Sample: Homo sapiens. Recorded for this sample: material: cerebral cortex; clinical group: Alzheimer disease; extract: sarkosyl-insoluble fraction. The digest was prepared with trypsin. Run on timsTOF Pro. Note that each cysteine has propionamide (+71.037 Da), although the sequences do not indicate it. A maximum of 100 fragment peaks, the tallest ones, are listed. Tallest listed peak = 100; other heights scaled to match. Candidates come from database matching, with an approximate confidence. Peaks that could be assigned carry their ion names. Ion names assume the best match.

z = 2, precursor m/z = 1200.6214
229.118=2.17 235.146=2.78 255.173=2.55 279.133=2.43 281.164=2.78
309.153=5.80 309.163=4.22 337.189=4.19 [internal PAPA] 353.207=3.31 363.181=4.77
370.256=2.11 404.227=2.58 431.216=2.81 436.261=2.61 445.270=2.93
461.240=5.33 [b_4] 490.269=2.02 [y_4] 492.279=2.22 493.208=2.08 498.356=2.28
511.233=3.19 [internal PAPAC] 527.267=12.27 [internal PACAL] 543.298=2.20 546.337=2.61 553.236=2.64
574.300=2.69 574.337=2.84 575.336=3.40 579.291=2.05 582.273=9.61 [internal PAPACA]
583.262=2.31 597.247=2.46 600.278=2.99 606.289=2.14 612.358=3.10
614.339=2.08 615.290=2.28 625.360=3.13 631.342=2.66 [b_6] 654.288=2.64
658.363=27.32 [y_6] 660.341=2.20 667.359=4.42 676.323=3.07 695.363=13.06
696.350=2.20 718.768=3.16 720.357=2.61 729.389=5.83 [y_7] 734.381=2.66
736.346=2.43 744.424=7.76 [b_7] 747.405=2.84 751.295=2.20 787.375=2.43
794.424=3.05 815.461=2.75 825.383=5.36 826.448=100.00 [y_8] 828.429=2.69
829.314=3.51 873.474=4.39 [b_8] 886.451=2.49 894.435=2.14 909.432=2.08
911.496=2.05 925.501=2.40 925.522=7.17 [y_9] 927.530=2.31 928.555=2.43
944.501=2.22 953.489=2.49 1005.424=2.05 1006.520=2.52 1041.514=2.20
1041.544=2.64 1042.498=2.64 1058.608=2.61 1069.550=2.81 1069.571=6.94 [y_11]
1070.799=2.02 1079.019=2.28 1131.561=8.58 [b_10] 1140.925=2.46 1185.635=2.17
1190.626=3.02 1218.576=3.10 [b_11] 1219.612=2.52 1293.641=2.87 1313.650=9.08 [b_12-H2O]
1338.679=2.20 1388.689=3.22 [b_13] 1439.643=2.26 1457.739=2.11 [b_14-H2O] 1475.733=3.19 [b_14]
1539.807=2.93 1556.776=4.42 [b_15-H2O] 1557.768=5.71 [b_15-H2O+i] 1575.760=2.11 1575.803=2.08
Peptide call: FVDVLGLEEESLGSVPAPACALL (confidence 99%)
Molecular formula: C108H174N24O35S
Theoretical neutral mass: 2399.2294 Da
Precursor error: -0.5 ppm
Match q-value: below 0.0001
Protein: Ubiquitin carboxyl-terminal hydrolase isozyme L1 (UCHL1, P09936)
Specificity: one end was not made by the enzyme